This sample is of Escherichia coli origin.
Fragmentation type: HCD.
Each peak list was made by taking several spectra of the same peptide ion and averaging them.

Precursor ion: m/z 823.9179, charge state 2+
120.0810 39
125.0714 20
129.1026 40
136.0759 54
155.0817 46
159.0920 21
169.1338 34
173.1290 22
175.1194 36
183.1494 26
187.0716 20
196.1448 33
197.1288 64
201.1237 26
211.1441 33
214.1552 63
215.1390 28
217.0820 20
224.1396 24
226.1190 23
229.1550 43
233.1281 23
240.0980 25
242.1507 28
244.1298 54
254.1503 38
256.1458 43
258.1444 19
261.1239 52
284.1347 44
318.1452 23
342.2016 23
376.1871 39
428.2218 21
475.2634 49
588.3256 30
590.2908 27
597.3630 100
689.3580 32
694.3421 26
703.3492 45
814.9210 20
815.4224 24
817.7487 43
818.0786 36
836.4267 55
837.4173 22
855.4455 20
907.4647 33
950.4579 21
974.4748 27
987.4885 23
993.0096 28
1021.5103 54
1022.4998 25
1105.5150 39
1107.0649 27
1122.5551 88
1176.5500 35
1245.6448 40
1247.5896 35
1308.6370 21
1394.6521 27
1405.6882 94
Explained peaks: 175.1194: y1 +R, 475.2634: y4 +AQT, 590.2908: y5 +D, 689.3580: y6 +V, 836.4267: y7 +F, 907.4647: y8 +A, 1021.5103: y9 +N, 1122.5551: y10 +T, 1308.6370: y11 +W, 1405.6882: y12 +P, 703.3492: y12^2, 242.1507: b2 +QL, 694.3421: y12-H2O^2, 224.1396: b2-H2O, 214.1552: a2, 814.9210: prec-H2O^2, 120.0810: F immonium, 159.0920: W immonium, 815.4224: prec-H2O^2 M+1, 837.4173: y7 M+1, 1022.4998: y9 M+1
Match: QLPWTNAFVDAQTR (0.99)
Chemical formula: C74H111N21O22 | Explained intensity: 36%